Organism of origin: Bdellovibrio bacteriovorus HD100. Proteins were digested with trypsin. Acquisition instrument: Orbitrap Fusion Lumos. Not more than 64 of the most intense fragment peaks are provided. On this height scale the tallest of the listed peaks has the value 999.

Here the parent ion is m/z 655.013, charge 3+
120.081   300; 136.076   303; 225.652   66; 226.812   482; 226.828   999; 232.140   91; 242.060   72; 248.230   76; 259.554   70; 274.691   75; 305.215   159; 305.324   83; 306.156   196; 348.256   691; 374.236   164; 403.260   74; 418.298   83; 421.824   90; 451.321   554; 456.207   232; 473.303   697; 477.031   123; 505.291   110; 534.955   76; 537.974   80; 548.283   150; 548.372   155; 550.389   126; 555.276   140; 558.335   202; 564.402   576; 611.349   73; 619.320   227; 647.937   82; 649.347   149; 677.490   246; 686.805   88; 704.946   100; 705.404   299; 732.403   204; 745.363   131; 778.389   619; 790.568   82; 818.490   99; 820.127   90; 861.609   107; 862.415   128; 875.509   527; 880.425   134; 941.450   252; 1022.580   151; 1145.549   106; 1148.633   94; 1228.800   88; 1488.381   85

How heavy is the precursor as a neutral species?
It comes to 1962.017 Da, via (m/z − 1.00728) × 3.

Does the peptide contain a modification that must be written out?
Yes. Modification entry: a TMTpro tag on the N-terminus.

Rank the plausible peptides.
1. (tmtpro)-EASGEYFGLFNLVGR: high, 99%

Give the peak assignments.
immonium F = 120.081; immonium Y = 136.076; y2 = 232.140; whole tag = 305.215; b2 = 505.291; y5 = 558.335; b4 = 649.347; y6 = 705.404; b5 = 778.389; y7 = 818.490; y8 = 875.509; b6 = 941.450; y9 = 1022.580; b8 = 1145.549

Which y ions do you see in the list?
y2, y5, y6, y7, y8 and y9.